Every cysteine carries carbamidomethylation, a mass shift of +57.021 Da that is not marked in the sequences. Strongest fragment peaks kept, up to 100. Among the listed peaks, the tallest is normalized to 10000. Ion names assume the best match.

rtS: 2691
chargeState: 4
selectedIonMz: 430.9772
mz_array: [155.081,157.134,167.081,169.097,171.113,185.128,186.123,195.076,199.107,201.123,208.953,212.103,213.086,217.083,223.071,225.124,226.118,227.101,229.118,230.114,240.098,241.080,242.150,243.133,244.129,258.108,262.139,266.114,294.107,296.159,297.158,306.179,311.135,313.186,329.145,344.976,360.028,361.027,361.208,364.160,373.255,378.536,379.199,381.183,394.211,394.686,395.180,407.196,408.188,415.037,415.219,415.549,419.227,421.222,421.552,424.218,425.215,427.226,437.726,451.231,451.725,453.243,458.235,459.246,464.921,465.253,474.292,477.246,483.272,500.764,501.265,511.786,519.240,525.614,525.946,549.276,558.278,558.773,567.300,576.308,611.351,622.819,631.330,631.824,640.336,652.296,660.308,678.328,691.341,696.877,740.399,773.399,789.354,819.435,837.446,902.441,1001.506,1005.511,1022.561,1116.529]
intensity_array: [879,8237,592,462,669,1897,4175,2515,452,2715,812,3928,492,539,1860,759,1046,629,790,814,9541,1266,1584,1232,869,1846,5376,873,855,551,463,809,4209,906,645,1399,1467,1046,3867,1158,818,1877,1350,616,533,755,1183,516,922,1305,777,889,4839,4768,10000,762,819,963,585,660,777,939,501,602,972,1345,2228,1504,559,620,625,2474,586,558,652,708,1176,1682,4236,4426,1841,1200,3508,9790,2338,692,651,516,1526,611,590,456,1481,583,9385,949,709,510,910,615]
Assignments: y2 +DK 262.139, y3 +V 361.208, y4 +I 474.292, y5 +H 611.351, y5++ 306.179, y6 +E 740.399, y7 +P 837.446, y7++ 419.227, y8++ +K 483.272, y9 +G 1022.561, y9++ 511.786, y10++ +E 576.308, y11++ +Q 640.336, y11+++ 427.226, y12++ +L 696.877, y12+++ 464.921, b2 +EQ 258.108, b3 +A 329.145, y2-H2O 244.129, y7-H2O 819.435, y10-H2O++ 567.300, y11-H2O++ 631.330, y11-NH3++ 631.824, b2-H2O 240.098, b2-NH3 241.080, b3-H2O 311.135, b4-H2O 424.218, a2 230.114, internal AL-CO 157.134, internal AL 185.128, internal GK 186.123, internal PE-CO 199.107, internal PE 227.101, internal LQ 242.150, internal QAL 313.186, internal PEH 364.160, internal PEHI 477.246, internal PEHIVD 691.341, y12+++ M+1 465.253
What it could be:
  EQALQEGKPEHIVDK (secure)
PTMs: none
Calculated mass: 1719.8792 Da
Precursor error: +0.3 ppm
Cleavages seen: 12 of 14
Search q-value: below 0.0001
Stretches of unproven order: E1-Q2, D14-K15

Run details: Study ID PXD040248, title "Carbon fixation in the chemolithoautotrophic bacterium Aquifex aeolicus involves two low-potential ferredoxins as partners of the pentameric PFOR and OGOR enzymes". Origin (species): Aquifex aeolicus. Sample details: strain: VF5; material: cells; medium: SME mineral medium with thiosulfate under H2/CO2; time: late exponential phase; extract: total protein extract (5% SDS), S-Trap digestion. Digestion of the proteins employed trypsin. MS/MS on Q Exactive, fragmentation by HCD.